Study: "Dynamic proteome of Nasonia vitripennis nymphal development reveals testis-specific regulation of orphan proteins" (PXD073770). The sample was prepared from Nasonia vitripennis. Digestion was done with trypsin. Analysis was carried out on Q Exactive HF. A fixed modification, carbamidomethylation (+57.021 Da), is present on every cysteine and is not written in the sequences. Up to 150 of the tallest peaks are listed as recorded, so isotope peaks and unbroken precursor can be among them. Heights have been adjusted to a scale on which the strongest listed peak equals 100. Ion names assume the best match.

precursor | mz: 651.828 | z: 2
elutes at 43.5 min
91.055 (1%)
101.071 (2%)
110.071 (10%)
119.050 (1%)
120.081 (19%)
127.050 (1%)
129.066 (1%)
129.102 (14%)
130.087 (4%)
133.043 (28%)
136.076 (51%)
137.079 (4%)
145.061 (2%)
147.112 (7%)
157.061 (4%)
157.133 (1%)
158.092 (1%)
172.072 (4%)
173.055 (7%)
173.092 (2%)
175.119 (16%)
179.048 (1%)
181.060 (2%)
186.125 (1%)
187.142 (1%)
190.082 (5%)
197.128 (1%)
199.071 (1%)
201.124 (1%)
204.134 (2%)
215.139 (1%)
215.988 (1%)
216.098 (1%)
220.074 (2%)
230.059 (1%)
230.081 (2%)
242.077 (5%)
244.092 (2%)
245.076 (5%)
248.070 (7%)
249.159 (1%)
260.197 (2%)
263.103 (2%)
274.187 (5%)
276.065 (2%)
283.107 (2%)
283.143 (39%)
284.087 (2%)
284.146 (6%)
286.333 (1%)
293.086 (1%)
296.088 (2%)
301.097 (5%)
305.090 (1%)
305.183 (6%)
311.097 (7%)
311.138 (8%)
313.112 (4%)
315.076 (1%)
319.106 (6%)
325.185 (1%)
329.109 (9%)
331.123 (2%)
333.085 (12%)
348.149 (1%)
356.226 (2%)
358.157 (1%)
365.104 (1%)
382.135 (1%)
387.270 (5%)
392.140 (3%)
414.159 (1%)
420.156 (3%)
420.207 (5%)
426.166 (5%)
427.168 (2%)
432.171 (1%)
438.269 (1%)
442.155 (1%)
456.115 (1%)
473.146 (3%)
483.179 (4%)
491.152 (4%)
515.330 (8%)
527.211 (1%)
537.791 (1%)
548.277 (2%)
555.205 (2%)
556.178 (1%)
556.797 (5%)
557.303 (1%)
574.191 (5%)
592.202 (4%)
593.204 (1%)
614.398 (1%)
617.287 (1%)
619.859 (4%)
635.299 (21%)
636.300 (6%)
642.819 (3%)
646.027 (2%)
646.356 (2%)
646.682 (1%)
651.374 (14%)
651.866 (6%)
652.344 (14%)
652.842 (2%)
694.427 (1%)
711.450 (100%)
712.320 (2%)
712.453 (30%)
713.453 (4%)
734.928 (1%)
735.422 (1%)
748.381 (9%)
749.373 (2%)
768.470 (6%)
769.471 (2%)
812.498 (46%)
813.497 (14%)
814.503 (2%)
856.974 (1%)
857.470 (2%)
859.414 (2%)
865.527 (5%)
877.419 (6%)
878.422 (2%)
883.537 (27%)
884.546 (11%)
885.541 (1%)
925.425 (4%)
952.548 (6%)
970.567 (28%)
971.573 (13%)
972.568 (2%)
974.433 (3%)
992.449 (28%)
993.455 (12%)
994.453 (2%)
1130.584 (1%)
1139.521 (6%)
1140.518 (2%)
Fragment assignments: 101.07 immonium Q; 133.04 immonium C(cam); 145.06 a2; 158.09 y1-NH3; 173.06 b2; 173.09 internal AT; 175.12 y1; 197.13 internal PV; 220.07 internal CS-CO; 230.06 internal CS-H2O; 248.07 internal CS; 274.19 y2; 276.07 internal DC; 301.10 internal CSA-H2O; 305.09 a3; 315.08 b3-H2O; 319.11 internal CSA; 325.19 internal PVQ; 333.09 b3; 356.23 y6 2+; 387.27 y3; 420.16 internal CSAT; 438.27 internal PVQL; 473.15 b5-H2O; 491.15 b5; 515.33 y4; 556.80 y10-H2O 2+; 557.30 y10-H2O 2+ iso1; 574.19 b6-H2O; 592.20 b6; 593.20 b6 iso1; 614.40 y5; 642.82 precursor-H2O 2+; 694.43 y6-NH3; 711.45 y6; 712.45 y6 iso1; 713.45 y6 iso2; 812.50 y7; 813.50 y7 iso1; 814.50 y7 iso2; 865.53 y8-H2O; 883.54 y8; 884.55 y8 iso1; 952.55 y9-H2O; 970.57 y9; 971.57 y9 iso1; 972.57 y9 iso2
Sequences that fit:
1) GDCSATPVQLVR: high, 99%
Modified residues: only the fixed ones | Theoretical neutral mass: 1301.6398 Da | Intensity explained: 49% | Bonds covered: 10 of 11 | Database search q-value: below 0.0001 | From protein: H15 domain-containing protein (100116183, A0A7M7G1N2) | Precursor neutral mass: 1301.641 Da | Order taken from the database: G1-D2
Probable co-eluting peptide: YFDEISQDTGK, 2+, precursor 651.80. Ions: 147.11 y1; 204.13 y2; 305.18 y3; 311.14 b2; 420.21 y4; 426.17 b3; 555.21 b4; 635.30 y6; 748.38 y7; 877.42 y8; 992.45 y9; 1139.52 y10